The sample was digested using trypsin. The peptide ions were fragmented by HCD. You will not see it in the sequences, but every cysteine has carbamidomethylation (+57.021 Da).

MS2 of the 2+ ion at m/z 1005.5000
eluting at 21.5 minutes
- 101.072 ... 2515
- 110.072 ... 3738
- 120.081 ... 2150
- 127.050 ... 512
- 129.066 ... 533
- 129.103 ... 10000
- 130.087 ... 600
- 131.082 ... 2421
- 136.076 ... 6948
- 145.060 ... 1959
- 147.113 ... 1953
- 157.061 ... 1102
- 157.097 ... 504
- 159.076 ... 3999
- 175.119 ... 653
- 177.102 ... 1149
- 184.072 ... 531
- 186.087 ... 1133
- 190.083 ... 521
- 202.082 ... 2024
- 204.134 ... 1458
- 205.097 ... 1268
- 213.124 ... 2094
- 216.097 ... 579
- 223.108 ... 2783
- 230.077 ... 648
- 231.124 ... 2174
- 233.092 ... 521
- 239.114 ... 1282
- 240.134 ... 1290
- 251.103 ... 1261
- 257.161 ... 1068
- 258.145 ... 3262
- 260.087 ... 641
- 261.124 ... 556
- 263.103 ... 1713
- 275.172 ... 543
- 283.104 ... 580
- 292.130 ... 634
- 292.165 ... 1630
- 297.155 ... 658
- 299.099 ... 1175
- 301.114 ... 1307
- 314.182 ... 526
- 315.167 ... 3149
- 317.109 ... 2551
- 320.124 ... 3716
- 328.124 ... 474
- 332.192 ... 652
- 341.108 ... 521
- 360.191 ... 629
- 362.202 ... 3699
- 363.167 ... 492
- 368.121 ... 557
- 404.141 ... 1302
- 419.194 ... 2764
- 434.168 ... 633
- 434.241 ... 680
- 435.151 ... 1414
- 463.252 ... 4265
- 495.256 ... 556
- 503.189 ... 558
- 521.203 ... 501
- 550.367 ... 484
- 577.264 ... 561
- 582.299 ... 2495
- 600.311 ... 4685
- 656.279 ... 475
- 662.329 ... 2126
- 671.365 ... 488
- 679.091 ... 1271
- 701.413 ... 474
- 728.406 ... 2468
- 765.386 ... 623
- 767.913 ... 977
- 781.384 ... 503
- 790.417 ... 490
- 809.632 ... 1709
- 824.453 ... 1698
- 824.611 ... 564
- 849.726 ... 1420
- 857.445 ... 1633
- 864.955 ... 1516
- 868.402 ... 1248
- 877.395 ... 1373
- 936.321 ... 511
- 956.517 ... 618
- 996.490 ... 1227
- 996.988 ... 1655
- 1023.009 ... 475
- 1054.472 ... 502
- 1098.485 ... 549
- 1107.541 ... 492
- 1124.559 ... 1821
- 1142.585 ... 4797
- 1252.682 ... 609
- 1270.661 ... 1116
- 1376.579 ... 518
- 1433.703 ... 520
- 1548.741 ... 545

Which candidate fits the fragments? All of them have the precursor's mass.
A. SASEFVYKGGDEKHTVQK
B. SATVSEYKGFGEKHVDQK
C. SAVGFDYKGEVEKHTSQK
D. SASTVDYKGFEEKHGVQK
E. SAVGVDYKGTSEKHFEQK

Option: C; peptide: SAVGFDYKGEVEKHTSQK. Matched ions (b and y): 4 for A, 4 for B, 13 for C, 4 for D and 6 for E.

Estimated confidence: 0.99
Fragment annotation: y1-H2O (129.103), immonium Y (136.076), y10 (1142.585), y5 (600.311), y4 (463.252), b2 (159.076), immonium H (110.072), int(GFD) (320.124), y3 (362.202), b3 (258.145), b4 (315.167), int(VGFD) (419.194), immonium Q (101.072), y5-H2O (582.299), y6 (728.406), a2 (131.082), immonium F (120.081), y1 (147.113), y10-H2O (1124.559), int(FD) (263.103), precursor-NH3 2+ (996.988), y7 (857.445), int(YK) (292.165), b3-H2O (240.134), int(HT) (239.114), int(GF) (205.097), precursor-H2O 2+ (996.490), int(GF-CO) (177.102), y2-H2O (257.161), b4-H2O (297.155), y8 (956.517), y1-NH3 (130.087), int(SQ) (216.097), b6 (577.264), y2 (275.172), int(VG) (157.097)